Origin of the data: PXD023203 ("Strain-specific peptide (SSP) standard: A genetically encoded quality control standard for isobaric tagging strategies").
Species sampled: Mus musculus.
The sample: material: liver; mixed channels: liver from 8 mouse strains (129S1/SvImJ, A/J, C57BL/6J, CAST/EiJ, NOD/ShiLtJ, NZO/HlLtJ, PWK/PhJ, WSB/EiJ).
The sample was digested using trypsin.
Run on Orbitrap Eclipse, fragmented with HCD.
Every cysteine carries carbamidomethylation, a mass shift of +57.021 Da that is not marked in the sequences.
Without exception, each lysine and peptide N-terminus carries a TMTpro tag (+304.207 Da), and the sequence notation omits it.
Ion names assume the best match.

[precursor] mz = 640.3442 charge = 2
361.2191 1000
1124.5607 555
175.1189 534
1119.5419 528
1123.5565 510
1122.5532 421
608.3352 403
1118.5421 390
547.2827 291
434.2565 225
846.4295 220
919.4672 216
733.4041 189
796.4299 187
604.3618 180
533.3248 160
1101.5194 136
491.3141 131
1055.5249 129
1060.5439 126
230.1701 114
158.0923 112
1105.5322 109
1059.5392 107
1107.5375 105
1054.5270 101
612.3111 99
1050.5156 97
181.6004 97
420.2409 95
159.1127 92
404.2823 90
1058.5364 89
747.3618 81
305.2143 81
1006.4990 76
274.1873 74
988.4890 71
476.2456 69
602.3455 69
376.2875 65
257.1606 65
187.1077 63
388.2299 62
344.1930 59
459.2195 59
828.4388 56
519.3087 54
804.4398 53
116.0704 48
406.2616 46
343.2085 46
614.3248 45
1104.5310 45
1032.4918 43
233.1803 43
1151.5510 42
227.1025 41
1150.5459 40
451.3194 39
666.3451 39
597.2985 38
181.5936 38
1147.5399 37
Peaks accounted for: 175.1189 (y1), 274.1873 (y2), 361.2191 (y3), 476.2456 (y4), 547.2827 (y5), 747.3618 (y7), 846.4295 (y8), 434.2565 (b1), 533.3248 (b2), 604.3618 (b3), 733.4041 (b4), 804.4398 (b5), 919.4672 (b6), 1006.4990 (b7), 158.0923 (y1-NH3), 257.1606 (y2-NH3), 343.2085 (y3-H2O), 344.1930 (y3-NH3), 459.2195 (y4-NH3), 988.4890 (b7-H2O), 406.2616 (a1), 159.1127 (int(SV-CO)), 187.1077 (int(SV)), 305.2143 (whole tag)
Suggested sequence: EVAEADSVR - confident
PTMs: only the fixed ones
Formula: C47[13C]7H91N13[15N]2O20
Error: -0.1 ppm
Matched intensity: 43%
Backbone bonds with an ion: 8 of 8
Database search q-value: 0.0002
Organism: Mus musculus